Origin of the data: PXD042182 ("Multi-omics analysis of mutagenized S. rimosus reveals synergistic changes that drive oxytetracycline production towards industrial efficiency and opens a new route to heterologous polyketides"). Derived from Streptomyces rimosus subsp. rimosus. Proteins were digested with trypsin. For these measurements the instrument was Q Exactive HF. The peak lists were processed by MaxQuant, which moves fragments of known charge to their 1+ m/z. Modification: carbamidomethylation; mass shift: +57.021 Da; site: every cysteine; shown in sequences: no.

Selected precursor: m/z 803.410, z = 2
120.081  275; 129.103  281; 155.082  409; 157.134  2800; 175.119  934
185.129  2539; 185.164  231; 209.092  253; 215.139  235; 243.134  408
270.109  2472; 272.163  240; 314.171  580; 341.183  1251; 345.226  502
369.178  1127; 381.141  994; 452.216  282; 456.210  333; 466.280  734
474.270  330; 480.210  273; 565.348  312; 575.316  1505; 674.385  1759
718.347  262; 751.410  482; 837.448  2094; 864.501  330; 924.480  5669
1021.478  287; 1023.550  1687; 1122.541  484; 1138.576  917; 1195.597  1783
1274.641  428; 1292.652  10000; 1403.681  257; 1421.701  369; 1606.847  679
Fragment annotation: 155.082 = internal PG; 157.134 = a2; 175.119 = y1; 185.129 = b2; 215.139 = internal LE-28; 243.134 = internal LE; 270.109 = internal PGD; 314.171 = b3; 345.226 = y3; 369.178 = internal PGDV; 456.210 = internal PGDVS; 474.270 = y4; 575.316 = y5; 674.385 = y6; 837.448 = y7; 924.480 = y8; 1023.550 = y9; 1138.576 = y10; 1195.597 = y11; 1274.641 = y12-18; 1292.652 = y12; 1403.681 = y13-18; 1421.701 = y13
Assignment: ALEPGDVSYVTEAVR (confidence 0.99)
Modified residues: none
Bond coverage: 12 of 14
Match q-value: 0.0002
Observed mass: 1604.805 Da